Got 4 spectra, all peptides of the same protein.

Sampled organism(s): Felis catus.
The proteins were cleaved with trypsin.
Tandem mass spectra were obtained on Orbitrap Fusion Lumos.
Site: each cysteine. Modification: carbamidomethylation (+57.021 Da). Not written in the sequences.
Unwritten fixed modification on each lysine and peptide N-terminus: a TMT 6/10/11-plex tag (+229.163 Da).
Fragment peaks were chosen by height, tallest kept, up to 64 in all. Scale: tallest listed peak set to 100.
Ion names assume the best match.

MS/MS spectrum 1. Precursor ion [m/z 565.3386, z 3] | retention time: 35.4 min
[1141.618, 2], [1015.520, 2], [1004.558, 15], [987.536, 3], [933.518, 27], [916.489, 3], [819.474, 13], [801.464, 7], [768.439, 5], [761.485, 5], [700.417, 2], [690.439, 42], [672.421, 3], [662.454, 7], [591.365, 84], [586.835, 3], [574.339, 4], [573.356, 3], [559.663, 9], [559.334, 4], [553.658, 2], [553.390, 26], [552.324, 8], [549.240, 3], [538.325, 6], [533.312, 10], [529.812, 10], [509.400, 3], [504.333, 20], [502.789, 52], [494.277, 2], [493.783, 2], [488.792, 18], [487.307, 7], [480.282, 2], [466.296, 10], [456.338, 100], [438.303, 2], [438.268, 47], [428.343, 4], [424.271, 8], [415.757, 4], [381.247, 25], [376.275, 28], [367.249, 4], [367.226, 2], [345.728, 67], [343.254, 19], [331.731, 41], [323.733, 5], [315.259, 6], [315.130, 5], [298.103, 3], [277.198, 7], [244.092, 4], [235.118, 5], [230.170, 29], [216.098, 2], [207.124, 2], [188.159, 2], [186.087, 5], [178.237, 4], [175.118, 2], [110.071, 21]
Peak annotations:
110.07	immonium H
186.09	AN internal
207.12	PH-CO internal
216.10	SQ internal
230.17	intact tag
235.12	PH internal
244.09	NE internal
315.13	ANE internal
315.26	a1
343.25	b1
345.73	b4(2+)
376.28	y1
381.25	b5(2+)
428.34	a2
438.27	b6(2+)
456.34	b2
487.31	y2-NH3
493.78	b7-H2O(2+)
494.28	b7-NH3(2+)
502.79	b7(2+)
504.33	y2
549.24	PHANE internal
552.32	b8(2+)
553.39	b3
559.33	precursor-H2O(3+)
559.66	precursor-NH3(3+)
573.36	y3-H2O
574.34	y3-NH3
586.84	b9-H2O(2+)
591.37	y3
672.42	y4-H2O
761.49	b5
801.46	y5-H2O
819.47	y5
916.49	y6-NH3
933.52	y6
987.54	b7-NH3
1141.62	y8
Interpretation: LLPHANEVSQK
Probability correct: 0.99
Not ruled out: none close

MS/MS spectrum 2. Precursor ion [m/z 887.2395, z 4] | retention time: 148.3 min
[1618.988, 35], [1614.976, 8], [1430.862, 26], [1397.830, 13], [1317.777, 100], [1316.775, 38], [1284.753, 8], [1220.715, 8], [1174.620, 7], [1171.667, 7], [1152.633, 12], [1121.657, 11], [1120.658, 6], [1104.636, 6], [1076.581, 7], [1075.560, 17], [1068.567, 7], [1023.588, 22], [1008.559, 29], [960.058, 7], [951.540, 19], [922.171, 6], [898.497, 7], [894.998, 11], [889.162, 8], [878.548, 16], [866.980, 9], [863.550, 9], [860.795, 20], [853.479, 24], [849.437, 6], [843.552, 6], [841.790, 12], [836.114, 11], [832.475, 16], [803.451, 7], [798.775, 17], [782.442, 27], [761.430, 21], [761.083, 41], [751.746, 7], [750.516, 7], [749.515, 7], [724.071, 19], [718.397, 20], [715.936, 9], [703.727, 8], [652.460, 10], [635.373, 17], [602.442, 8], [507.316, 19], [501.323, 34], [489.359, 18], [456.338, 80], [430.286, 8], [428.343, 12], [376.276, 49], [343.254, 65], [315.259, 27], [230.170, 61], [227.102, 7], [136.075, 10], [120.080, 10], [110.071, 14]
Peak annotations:
110.07	immonium H
120.08	immonium F
136.08	immonium Y
230.17	intact tag
376.28	y1
430.29	b2
501.32	b3
507.32	y2
635.37	y3
718.40	b15(3+)
761.08	b16(3+)
782.44	y4
798.78	b17(3+)
832.48	b6
841.79	b18(3+)
853.48	y5
860.80	b19(3+)
895.00	b12(2+)
898.50	b20(3+)
922.17	b21(3+)
951.54	b13(2+)
1008.56	b14(2+)
1023.59	y7
1075.56	b8
1152.63	y8
1174.62	b9
Interpretation: SLAPYAQDVQEKLNHQLEGLAFQMK
Probability correct: 0.98
Not ruled out: none close

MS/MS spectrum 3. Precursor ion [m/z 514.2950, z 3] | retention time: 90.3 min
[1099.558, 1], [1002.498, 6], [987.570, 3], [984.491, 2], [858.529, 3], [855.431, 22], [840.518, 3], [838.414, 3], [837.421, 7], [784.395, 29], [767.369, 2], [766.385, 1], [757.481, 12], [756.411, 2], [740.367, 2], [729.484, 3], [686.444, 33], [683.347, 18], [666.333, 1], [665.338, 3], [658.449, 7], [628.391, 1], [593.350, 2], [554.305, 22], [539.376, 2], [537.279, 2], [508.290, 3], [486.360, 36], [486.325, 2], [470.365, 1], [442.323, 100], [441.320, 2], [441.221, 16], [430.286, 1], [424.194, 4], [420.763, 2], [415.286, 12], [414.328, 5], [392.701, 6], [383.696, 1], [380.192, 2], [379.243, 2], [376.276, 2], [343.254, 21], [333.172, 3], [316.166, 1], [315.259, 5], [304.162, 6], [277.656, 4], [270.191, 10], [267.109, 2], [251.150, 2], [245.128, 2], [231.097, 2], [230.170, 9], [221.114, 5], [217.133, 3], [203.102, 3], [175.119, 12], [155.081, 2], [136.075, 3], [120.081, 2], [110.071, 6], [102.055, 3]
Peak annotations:
102.06	immonium E
110.07	immonium H
120.08	immonium F
175.12	y1
203.10	TE-CO internal
217.13	PF-CO internal
221.11	y3(2+)
230.17	intact tag
231.10	TE internal
245.13	PF internal
251.15	LH internal
267.11	HE internal
277.66	y4(2+)
304.16	y2
315.26	a1
316.17	PFA internal
333.17	y5-H2O(2+)
343.25	b1
380.19	ELH internal
383.70	y6-H2O(2+)
392.70	y6(2+)
414.33	a2
424.19	y3-NH3
441.22	y3
442.32	b2
508.29	precursor-H2O(3+)
537.28	y4-NH3
539.38	b3
554.31	y4
658.45	a4
665.34	y5-H2O
683.35	y5
686.44	b4
729.48	a5
757.48	b5
766.39	y6-H2O
767.37	y6-NH3
784.40	y6
837.42	y7-H2O
840.52	b6-H2O
855.43	y7
858.53	b6
984.49	y8-H2O
987.57	b7
1002.50	y8
1099.56	y9
Interpretation: LVPFATELHER
Probability correct: 0.99
Not ruled out: none close

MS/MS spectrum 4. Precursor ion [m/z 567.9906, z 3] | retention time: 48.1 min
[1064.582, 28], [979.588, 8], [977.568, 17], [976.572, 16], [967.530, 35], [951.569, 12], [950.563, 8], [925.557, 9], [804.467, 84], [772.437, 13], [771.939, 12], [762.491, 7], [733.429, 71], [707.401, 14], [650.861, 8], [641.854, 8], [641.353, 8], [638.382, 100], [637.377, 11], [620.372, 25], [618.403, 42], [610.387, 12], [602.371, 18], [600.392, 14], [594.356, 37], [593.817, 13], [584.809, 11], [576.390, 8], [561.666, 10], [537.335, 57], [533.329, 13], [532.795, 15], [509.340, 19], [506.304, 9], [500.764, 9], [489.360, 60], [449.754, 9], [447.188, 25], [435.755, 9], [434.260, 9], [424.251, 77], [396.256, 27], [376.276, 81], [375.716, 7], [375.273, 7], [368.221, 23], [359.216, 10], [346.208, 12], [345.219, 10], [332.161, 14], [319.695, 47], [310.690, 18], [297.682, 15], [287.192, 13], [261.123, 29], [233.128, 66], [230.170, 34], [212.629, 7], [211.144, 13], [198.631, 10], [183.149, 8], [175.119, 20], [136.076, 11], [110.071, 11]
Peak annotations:
110.07	immonium H
136.08	immonium Y
212.63	b2(2+)
230.17	intact tag
233.13	PY-CO internal
261.12	PY internal
287.19	b1
310.69	b4-H2O(2+)
319.70	b4(2+)
332.16	PYA internal
359.22	b5-H2O(2+)
368.22	b5(2+)
376.28	y1
396.26	a2
424.25	b2
447.19	PYAD internal
449.75	b6(2+)
489.36	y2
509.34	a3
532.80	y7(2+)
537.34	b3
600.39	y3-H2O
610.39	a4
618.40	y3
620.37	b4-H2O
638.38	b4
733.43	y4
804.47	y5
967.53	y6
1064.58	y7
Interpretation: GHLTPYADELK
Probability correct: 0.99
Not ruled out: none close

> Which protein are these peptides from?
Apolipoprotein A-IV (APOA4, M3W955).

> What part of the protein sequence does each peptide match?
LVPFATELHER (80-90), LLPHANEVSQK (113-123), GHLTPYADELK (199-209), SLAPYAQDVQEKLNHQLEGLAFQMK (222-246).

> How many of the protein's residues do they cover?
Coverage 15% (58/382 residues).